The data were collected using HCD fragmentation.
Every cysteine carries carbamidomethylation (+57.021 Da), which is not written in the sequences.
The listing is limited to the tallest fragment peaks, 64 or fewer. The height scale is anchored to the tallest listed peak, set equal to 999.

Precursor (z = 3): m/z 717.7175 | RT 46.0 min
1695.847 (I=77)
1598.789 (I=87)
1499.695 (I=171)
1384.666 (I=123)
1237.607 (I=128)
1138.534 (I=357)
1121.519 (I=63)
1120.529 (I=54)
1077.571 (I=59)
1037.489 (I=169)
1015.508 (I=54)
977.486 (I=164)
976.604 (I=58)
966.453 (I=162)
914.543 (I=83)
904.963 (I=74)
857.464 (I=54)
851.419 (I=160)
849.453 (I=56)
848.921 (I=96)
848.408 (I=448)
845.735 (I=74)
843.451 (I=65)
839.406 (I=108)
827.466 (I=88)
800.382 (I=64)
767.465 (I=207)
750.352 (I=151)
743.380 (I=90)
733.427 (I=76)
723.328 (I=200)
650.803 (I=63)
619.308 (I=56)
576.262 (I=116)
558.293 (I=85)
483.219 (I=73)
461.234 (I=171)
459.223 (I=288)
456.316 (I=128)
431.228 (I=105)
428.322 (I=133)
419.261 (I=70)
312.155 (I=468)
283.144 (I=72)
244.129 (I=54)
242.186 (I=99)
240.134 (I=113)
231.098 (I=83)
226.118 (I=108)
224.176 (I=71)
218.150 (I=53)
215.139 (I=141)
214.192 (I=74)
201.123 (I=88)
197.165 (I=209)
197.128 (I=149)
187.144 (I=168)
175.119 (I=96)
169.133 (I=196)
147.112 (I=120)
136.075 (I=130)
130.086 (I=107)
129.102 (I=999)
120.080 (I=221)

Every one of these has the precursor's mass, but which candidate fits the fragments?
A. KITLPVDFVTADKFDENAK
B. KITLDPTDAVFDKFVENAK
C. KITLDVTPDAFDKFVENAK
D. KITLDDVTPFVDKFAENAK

A - KITLPVDFVTADKFDENAK.

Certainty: high, 99%
Peak identities: y1 = 147.112; y2 = 218.150; y4 = 461.234; y5 = 576.262; y6 = 723.328; y7 = 851.419; y8 = 966.453; y9 = 1037.489; y10 = 1138.534; y11 = 1237.607; y11++ = 619.308; y12 = 1384.666; y13 = 1499.695; y13++ = 750.352; y14 = 1598.789; y15 = 1695.847; y15++ = 848.408; y16++ = 904.963; b2 = 242.186; b4 = 456.316; b7 = 767.465; b8 = 914.543; y1-H2O = 129.102; y1-NH3 = 130.086; y2-NH3 = 201.123; y10-H2O = 1120.529; y10-NH3 = 1121.519; y15-H2O++ = 839.406; b2-H2O = 224.176; a2 = 214.192; a4 = 428.322; int(PV-CO) = 169.133; int(IT-CO) = 187.144; int(PV) = 197.128; int(IT) = 215.139; int(DK) = 244.129; int(PVD) = 312.155; int(PVDF) = 459.223; int(PVDFV) = 558.293; F immonium = 120.080